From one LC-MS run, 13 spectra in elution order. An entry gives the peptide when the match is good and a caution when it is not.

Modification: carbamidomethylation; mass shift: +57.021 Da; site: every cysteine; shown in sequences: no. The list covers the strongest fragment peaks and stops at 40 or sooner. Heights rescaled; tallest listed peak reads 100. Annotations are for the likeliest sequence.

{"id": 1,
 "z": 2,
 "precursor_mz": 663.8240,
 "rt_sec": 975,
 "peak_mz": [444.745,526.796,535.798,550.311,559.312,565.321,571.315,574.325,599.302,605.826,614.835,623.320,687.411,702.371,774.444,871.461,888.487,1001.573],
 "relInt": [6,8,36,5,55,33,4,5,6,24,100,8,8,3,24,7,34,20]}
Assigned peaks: 559.312 -> y_5, 687.411 -> y_6 +K, 774.444 -> y_7 +S, 888.487 -> y_8 +N, 444.745 -> y_8²⁺, 1001.573 -> y_9 +L, 871.461 -> y_8-NH3, 535.798 -> y_10-H3PO4²⁺, 571.315 -> y_11-H3PO4²⁺, 614.835 -> precursor-H3PO4²⁺
Best hit: SAS(+79.97)LNSKPSSLR, 95%
Organism: Homo sapiens | Order taken from the database: S1-S3, P8-R12

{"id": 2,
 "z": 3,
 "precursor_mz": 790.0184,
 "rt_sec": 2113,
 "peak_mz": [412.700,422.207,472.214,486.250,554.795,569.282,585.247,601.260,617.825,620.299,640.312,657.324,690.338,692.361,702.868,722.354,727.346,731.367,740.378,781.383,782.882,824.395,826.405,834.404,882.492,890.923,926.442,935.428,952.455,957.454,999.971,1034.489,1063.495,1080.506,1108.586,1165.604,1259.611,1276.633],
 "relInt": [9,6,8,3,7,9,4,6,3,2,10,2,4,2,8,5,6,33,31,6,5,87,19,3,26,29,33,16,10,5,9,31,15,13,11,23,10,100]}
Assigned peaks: 422.207 -> y_4, 569.282 -> y_5 +F, 640.312 -> y_6 +A, 727.346 -> y_7 +S, 824.395 -> y_8 +P, 412.700 -> y_8²⁺, 952.455 -> y_9 +Q, 1080.506 -> y_10 +Q, 1276.633 -> y_12 +PV, 702.868 -> y_13²⁺ +K, 782.882 -> y_14²⁺ +C, 826.405 -> y_15²⁺ +S, 890.923 -> y_16²⁺ +E, 926.442 -> y_17²⁺ +A, 999.971 -> y_18²⁺ +F, 935.428 -> y_9-NH3, 1063.495 -> y_10-NH3, 1259.611 -> y_12-NH3, 1034.489 -> y_19-H3PO4²⁺
Best hit: TTS(+79.97)FAESCKPVQQPSAFGSMK, 75%; alternatively T(+79.97)TSFAESCKPVQQPSAFGSMK, 15%; alternatively TT(+79.97)SFAESCKPVQQPSAFGSMK, 10%
Too few site-determining ions to place the modification firmly.
Organism: Homo sapiens

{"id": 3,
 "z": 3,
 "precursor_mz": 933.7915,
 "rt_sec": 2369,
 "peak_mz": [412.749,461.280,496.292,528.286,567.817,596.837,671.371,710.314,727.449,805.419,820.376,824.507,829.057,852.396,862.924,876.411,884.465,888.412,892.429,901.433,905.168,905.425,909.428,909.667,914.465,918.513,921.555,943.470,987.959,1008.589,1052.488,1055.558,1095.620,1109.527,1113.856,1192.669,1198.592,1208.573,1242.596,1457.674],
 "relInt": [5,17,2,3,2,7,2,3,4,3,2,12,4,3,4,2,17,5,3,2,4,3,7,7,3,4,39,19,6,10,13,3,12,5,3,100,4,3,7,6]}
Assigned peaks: 727.449 -> y_6, 824.507 -> y_7 +P, 412.749 -> y_7²⁺, 921.555 -> y_8 +P, 461.280 -> y_8²⁺, 1008.589 -> y_9 +S, 1095.620 -> y_10 +S, 1192.669 -> y_11 +P, 596.837 -> y_11²⁺, 710.314 -> b_7-H3PO4, 987.959 -> b_20-H3PO4²⁺
Best hit: NQS(+79.97)PTEAEKPASSSLPSSPPPQLLTR, 40%; alternatively NQSPTEAEKPASSS(+79.97)LPSSPPPQLLTR, 15%; alternatively NQSPTEAEKPASS(+79.97)SLPSSPPPQLLTR, 15%; alternatively NQSPTEAEKPAS(+79.97)SSLPSSPPPQLLTR, 10%; alternatively something unlisted, 20%
Too few site-determining ions to place the modification firmly.
Organism: Homo sapiens

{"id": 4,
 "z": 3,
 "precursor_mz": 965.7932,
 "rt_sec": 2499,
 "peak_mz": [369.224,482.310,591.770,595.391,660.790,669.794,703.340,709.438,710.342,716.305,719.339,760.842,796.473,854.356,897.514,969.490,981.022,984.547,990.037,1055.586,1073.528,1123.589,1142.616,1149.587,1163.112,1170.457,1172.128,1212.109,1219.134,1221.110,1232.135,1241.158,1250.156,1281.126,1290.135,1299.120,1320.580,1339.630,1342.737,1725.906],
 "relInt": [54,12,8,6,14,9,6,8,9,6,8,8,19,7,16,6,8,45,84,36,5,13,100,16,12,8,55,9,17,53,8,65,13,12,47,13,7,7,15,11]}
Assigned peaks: 369.224 -> y_3 +PPR, 482.310 -> y_4 +I, 595.391 -> y_5 +I, 709.438 -> y_6 +N, 796.473 -> y_7 +S, 897.514 -> y_8 +T, 984.547 -> y_9 +S, 1055.586 -> y_10 +A, 1142.616 -> y_11 +S, 1342.737 -> y_13 +TV, 1725.906 -> y_18, 990.037 -> y_20²⁺ +PR, 1073.528 -> y_21²⁺ +S(+79.97), 1221.110 -> y_24²⁺ +PPT, 1170.457 -> b_10, 981.022 -> y_20-H2O²⁺, 1123.589 -> y_23-H3PO4²⁺, 1172.128 -> y_24-H3PO4²⁺, 1212.109 -> y_24-H2O²⁺, 1339.630 -> y_26-NH3²⁺
Best hit: TVSS(+79.97)PPTS(+79.97)PRPGSAATVSASTSNIIPPR, 75%; alternatively TVS(+79.97)SPPTS(+79.97)PRPGSAATVSASTSNIIPPR, 10%; alternatively T(+79.97)VSSPPTS(+79.97)PRPGSAATVSASTSNIIPPR, 10%
Too few site-determining ions to place the modification firmly.
Organism: Homo sapiens

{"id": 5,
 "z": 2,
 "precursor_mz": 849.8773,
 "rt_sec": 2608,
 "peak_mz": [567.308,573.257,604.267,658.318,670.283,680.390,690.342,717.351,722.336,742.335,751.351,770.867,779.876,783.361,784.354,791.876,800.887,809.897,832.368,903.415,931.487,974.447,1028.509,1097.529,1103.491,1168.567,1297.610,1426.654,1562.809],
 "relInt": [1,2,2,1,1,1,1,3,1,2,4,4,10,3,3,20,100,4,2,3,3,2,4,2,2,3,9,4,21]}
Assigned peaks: 1168.567 -> y_9, 1297.610 -> y_10 +E, 832.368 -> b_8, 784.354 -> y_13-NH3²⁺, 1426.654 -> b_13-H3PO4, 800.887 -> precursor-H3PO4²⁺
Best hit: NESAESTLHS(+79.97)QFIR, 85%; alternatively something unlisted, 15%
Organism: Homo sapiens | Order taken from the database: N1-A4, S6-L8, H9-R14

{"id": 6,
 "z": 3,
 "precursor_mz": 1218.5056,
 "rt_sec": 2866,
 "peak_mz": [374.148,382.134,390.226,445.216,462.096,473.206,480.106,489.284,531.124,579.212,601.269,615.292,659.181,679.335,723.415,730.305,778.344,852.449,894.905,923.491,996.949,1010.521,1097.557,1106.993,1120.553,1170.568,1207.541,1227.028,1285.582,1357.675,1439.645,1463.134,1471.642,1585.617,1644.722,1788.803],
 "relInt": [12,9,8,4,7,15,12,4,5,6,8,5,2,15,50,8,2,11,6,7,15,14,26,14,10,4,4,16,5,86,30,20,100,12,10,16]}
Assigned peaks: 723.415 -> y_7, 852.449 -> y_8 +E, 923.491 -> y_9 +A, 1010.521 -> y_10 +S, 1097.557 -> y_11 +S, 1357.675 -> y_13 +PY, 679.335 -> y_13²⁺, 1788.803 -> y_18, 894.905 -> y_18²⁺, 996.949 -> y_20²⁺ +GF, 1106.993 -> y_22²⁺ +GY, 1471.642 -> y_28²⁺, 1227.028 -> y_24-NH3²⁺, 1439.645 -> y_28-CH4SO²⁺, 1463.134 -> y_28-NH3²⁺, 480.106 -> b_5-NH3, 473.206 -> internal PM(+15.99)EV, 730.305 -> internal PM(+15.99)EVQE
Best hit: QGS(+79.97)GSSQPM(+15.99)EVQEGYGFGSGDDPYSSAEPHVSGVK, 40%; alternatively QGSGS(+79.97)SQPM(+15.99)EVQEGYGFGSGDDPYSSAEPHVSGVK, 35%; alternatively QGSGSS(+79.97)QPM(+15.99)EVQEGYGFGSGDDPYSSAEPHVSGVK, 15%
Too few site-determining ions to place the modification firmly.
Organism: Homo sapiens

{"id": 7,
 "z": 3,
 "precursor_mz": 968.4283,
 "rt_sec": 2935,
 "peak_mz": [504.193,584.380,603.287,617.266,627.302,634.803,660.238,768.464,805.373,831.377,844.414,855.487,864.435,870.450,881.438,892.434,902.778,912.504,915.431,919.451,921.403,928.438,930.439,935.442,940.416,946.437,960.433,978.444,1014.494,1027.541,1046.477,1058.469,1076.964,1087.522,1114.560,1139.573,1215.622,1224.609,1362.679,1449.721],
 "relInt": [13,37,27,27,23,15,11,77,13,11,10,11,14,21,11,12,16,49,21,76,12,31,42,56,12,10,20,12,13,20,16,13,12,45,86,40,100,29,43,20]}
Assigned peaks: 584.380 -> y_6, 768.464 -> y_8 +PS, 855.487 -> y_9 +S, 912.504 -> y_10 +G, 1027.541 -> y_11 +D, 1114.560 -> y_12 +S, 1215.622 -> y_13 +T, 1362.679 -> y_14 +F, 1449.721 -> y_15 +S, 881.438 -> y_18²⁺ +PNT, 504.193 -> b_4, 660.238 -> b_6-H3PO4
Best hit: M(+15.99)QNNSS(+79.97)PSISPNTSFTSDGSPSPLGGIK, 40%; alternatively M(+15.99)QNNSSPSIS(+79.97)PNTSFTSDGSPSPLGGIK, 30%; alternatively M(+15.99)QNNS(+79.97)SPSISPNTSFTSDGSPSPLGGIK, 10%; alternatively M(+15.99)QNNSSPS(+79.97)ISPNTSFTSDGSPSPLGGIK, 10%
Too few site-determining ions to place the modification firmly.
Organism: Homo sapiens

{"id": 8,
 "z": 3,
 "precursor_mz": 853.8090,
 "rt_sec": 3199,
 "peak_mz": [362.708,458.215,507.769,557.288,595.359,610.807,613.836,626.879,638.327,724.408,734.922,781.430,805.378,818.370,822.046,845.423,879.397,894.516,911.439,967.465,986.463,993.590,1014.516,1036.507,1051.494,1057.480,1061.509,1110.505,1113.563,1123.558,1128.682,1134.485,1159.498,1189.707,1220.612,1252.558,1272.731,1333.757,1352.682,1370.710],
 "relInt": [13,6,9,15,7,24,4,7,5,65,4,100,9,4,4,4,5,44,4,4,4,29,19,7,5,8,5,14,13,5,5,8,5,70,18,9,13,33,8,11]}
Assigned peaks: 724.408 -> y_7, 362.708 -> y_7²⁺, 781.430 -> y_8 +G, 894.516 -> y_9 +L, 993.590 -> y_10 +V, 1189.707 -> y_12 +PV, 595.359 -> y_12²⁺, 1333.757 -> y_14 +GS, 818.370 -> b_8, 458.215 -> b_9²⁺ +P, 1014.516 -> b_10 +V, 1113.563 -> b_11 +V, 557.288 -> b_11²⁺, 613.836 -> b_12²⁺ +L, 1370.710 -> b_14 +GS, 1128.682 -> b_12-H3PO4, 1272.731 -> b_14-H3PO4, 1352.682 -> b_14-H2O, 734.922 -> b_16-H3PO4²⁺
Best hit: AT(+79.97)PTKAPAPVVLGSPVVLGPPVGQAR, 70%; alternatively ATPT(+79.97)KAPAPVVLGSPVVLGPPVGQAR, 20%
Too few site-determining ions to place the modification firmly.
Organism: Homo sapiens

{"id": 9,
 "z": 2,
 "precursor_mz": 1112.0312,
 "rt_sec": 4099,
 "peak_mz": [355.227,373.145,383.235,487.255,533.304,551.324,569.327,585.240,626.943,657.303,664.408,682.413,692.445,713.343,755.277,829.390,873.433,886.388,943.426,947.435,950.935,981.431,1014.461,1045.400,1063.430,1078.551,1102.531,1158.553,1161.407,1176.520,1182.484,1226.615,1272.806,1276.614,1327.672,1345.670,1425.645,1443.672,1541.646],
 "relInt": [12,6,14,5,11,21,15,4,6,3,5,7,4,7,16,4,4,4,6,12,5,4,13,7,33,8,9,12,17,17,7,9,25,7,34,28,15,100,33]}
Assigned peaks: 755.277 -> y_6, 1161.407 -> y_10, 1541.646 -> y_14, 569.327 -> b_6, 682.413 -> b_7 +I, 657.303 -> y_6-H3PO4, 1063.430 -> y_10-H3PO4, 1176.520 -> y_11-H3PO4, 1443.672 -> y_14-H3PO4, 551.324 -> b_6-H2O, 664.408 -> b_7-H2O
Best hit: SVLPTAIPAVLPAAS(+79.97)PCSS(+79.97)PK, 70%; alternatively SVLPTAIPAVLPAAS(+79.97)PCS(+79.97)SPK, 20%
Too few site-determining ions to place the modification firmly.
Organism: Homo sapiens

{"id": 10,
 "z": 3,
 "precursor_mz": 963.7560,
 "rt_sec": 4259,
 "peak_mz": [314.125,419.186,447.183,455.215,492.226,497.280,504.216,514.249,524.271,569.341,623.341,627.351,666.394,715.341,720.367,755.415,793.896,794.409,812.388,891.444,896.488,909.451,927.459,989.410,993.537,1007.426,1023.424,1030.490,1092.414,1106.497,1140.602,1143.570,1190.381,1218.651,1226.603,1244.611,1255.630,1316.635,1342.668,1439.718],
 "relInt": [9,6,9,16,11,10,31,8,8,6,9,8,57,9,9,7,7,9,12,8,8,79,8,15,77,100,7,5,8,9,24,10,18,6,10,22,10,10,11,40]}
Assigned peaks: 569.341 -> y_5, 666.394 -> y_6 +P, 896.488 -> y_8 +TE, 993.537 -> y_9 +P, 1140.602 -> y_10 +F, 1255.630 -> y_11 +D, 1342.668 -> y_12 +S, 1439.718 -> y_13 +P, 720.367 -> y_13²⁺, 793.896 -> y_14²⁺ +F, 1190.381 -> b_10, 1092.414 -> b_10-H3PO4
Best hit: TS(+79.97)FDQDSDVDIFPSDFPTEPPSLPR, 40%; alternatively TSFDQDS(+79.97)DVDIFPSDFPTEPPSLPR, 30%; alternatively T(+79.97)SFDQDSDVDIFPSDFPTEPPSLPR, 20%
Too few site-determining ions to place the modification firmly.
Organism: Homo sapiens

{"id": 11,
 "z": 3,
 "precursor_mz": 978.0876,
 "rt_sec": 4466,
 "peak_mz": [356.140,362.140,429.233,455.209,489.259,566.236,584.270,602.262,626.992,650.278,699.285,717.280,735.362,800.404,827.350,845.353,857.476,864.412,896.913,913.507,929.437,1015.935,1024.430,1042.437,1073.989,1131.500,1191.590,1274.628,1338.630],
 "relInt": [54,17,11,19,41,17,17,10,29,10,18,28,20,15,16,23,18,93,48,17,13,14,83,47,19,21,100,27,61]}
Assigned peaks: 489.259 -> y_4, 735.362 -> y_6 +M(+15.99)V, 864.412 -> y_7 +E, 1191.590 -> y_10 +DVL, 1338.630 -> y_11 +M(+15.99), 896.913 -> y_15²⁺, 602.262 -> b_5, 845.353 -> b_7 +QD, 800.404 -> y_7-CH4SO, 584.270 -> b_5-H2O, 827.350 -> b_7-H2O, 1042.437 -> b_9-H3PO4, 699.285 -> b_12-H3PO4²⁺, 356.140 -> internal PEE, 455.209 -> internal PEEV
Best hit: ESEKQQDS(+79.97)QPEEVM(+15.99)DVLEM(+15.99)VENVK, 75%; alternatively ES(+79.97)EKQQDSQPEEVM(+15.99)DVLEM(+15.99)VENVK, 15%
Too few site-determining ions to place the modification firmly.
Organism: Homo sapiens

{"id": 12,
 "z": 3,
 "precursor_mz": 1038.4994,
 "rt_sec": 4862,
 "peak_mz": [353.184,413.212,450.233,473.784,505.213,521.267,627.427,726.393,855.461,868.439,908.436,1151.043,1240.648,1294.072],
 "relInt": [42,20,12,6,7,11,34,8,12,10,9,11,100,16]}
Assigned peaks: 413.212 -> y_3 +HEK, 855.461 -> y_7, 1240.648 -> y_11, 353.184 -> b_3 +(-17.03)-QLQ, 450.233 -> b_4 +P, 521.267 -> b_5 +A
Best hit: (-17.03)-QLQPASELWSS(+79.97)DGAAGLVGSLQEVTIHEK, 20%; alternatively (-17.03)-QLQPASELWS(+79.97)SDGAAGLVGSLQEVTIHEK, 20%; alternatively (-17.03)-QLQPAS(+79.97)ELWSSDGAAGLVGSLQEVTIHEK, 20%; alternatively something unlisted, 40%
Too few site-determining ions to place the modification firmly.

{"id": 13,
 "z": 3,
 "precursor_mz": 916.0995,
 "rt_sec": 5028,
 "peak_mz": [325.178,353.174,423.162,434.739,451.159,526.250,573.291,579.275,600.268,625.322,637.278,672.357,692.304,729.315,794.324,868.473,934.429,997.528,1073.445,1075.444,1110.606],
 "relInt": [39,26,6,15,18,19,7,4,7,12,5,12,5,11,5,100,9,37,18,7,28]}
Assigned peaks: 573.291 -> y_5, 672.357 -> y_6 +V, 868.473 -> y_8 +PV, 434.739 -> y_8²⁺, 997.528 -> y_9 +E, 1110.606 -> y_10 +L, 451.159 -> b_4, 579.275 -> b_6-H3PO4, 423.162 -> a_4, 526.250 -> internal PVVDD, 600.268 -> internal PEMLE, 625.322 -> internal PVVDDV, 729.315 -> internal PEMLEE
Best hit: SS(+79.97)PVPEMLEESQELLEPVVDDVPK, 70%; alternatively S(+79.97)SPVPEMLEESQELLEPVVDDVPK, 20%
Too few site-determining ions to place the modification firmly.
Organism: Homo sapiens

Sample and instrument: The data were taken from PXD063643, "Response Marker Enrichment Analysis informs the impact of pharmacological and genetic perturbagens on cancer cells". The sample was taken from Homo sapiens. Recorded for this sample: strain: P31/FUJ; material: acute myeloid leukaemia cell line cells; health: acute myeloid leukaemia; treatment: cytarabine; dose: 2 µM; time: 6 h; extract: phosphopeptide enrichment (TiO2). The peptides come from proteins digested with trypsin. Instrument: Q Exactive.